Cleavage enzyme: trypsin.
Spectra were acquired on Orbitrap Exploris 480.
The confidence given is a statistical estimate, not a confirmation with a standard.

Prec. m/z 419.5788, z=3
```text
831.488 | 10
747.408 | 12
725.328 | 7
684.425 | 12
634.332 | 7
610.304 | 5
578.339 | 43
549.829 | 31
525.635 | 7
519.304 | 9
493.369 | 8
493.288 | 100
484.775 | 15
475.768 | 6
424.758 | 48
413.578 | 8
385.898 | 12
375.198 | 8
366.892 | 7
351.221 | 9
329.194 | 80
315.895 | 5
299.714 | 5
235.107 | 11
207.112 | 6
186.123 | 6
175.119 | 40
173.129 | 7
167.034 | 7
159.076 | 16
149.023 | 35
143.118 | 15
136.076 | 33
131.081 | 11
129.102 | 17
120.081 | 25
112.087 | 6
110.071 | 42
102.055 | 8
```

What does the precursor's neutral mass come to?
The m/z less the proton mass (1.00728), all multiplied by 3, is 1255.715 Da.

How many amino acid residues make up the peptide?
The peptide has 11 residues.

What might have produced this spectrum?
1) TGLHFGRLSLR	0.99

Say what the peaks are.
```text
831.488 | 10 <y7-NH3>
747.408 | 12 <?>
725.328 | 7 <?>
684.425 | 12 <?>
634.332 | 7 <?>
610.304 | 5 <?>
578.339 | 43 <y10(2+)>
549.829 | 31 <y9(2+)>
525.635 | 7 <?>
519.304 | 9 <?>
493.369 | 8 <?>
493.288 | 100 <y8(2+)>
484.775 | 15 <y8-NH3(2+)>
475.768 | 6 <?>
424.758 | 48 <y7(2+)>
413.578 | 8 <p-H2O(3+)>
385.898 | 12 <y10(3+)>
375.198 | 8 <?>
366.892 | 7 <?>
351.221 | 9 <y6(2+)>
329.194 | 80 <y8(3+)>
315.895 | 5 <?>
299.714 | 5 <?>
235.107 | 11 <?>
207.112 | 6 <?>
186.123 | 6 <?>
175.119 | 40 <y1>
173.129 | 7 <?>
167.034 | 7 <?>
159.076 | 16 <b2>
149.023 | 35 <?>
143.118 | 15 <?>
136.076 | 33 <?>
131.081 | 11 <a2>
129.102 | 17 <?>
120.081 | 25 <immonium F>
112.087 | 6 <immonium R-NH3>
110.071 | 42 <immonium H>
102.055 | 8 <?>
```